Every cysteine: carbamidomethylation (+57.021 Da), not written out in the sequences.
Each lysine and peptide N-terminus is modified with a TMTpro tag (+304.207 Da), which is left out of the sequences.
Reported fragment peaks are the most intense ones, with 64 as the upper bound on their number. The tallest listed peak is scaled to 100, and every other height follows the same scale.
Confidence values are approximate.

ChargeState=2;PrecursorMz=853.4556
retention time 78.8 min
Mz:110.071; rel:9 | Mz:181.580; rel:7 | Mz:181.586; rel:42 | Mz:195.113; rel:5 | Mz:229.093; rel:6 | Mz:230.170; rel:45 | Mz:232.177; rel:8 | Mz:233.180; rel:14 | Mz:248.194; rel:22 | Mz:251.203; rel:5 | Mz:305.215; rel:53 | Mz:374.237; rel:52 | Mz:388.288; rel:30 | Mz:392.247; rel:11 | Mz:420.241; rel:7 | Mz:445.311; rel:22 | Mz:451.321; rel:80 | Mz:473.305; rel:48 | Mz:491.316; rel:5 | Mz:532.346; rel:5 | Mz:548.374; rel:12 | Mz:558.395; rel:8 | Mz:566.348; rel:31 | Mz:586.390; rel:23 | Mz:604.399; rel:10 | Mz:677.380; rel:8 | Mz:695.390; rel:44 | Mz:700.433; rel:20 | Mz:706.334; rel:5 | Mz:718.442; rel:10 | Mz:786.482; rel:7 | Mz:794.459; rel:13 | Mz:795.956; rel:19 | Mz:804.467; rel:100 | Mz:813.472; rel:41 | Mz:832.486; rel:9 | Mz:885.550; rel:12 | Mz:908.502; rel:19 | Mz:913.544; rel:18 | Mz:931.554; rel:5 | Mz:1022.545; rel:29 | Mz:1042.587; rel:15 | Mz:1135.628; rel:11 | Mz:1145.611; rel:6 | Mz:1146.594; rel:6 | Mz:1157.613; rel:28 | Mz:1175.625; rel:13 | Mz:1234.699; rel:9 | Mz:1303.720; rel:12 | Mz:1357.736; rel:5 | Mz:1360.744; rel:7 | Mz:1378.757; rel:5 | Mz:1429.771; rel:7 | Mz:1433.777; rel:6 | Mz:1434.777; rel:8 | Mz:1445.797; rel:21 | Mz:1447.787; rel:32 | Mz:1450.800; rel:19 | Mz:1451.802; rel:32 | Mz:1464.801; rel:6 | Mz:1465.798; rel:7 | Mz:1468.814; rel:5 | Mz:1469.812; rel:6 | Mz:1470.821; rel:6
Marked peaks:
  804.467 parent-H3PO4²⁺
  451.321 y1
  305.215 whole tag
  473.305 b2-H3PO4
  695.390 y3
  566.348 y2
  1022.545 y6
  1157.613 b8-H3PO4
  586.390 b3-H3PO4
  700.433 b4-H3PO4
  908.502 y5
  913.544 b6-H3PO4
  1042.587 b7-H3PO4
  794.459 y4
  1135.628 y7
  1234.699 y8
  677.380 y3-H2O
  229.093 int NN
Peptide: S[+79.9663]VLNNVEDK - 0.99
Mods: phosphorylation on S1
Formula: C58[13C]14H123N14[15N]4O26P
Precursor error: +1.3 ppm
Matched intensity: 47%
Protein match: Myosin E, putative (PF3D7_0613900, C6KSY1)
Species: Plasmodium falciparum
Order taken from the database: none

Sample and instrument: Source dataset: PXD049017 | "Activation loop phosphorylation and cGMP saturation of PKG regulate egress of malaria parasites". The sample is from Plasmodium falciparum 3D7. Conditions of this sample: strain: 3D7; material: schizonts; treatment: compound 2 for 2 h then washout for 15 min; extract: phosphopeptides (SMOAC TiO2 and Fe-NTA), high pH reversed-phase fraction; tmt mix: PKG-GFP control, pkg T695A and pkg T695E lines (rapamycin treated), 3 biological x 2 technical replicates; fraction: 4. The digesting enzyme was trypsin. Instrument: Orbitrap Eclipse, HCD.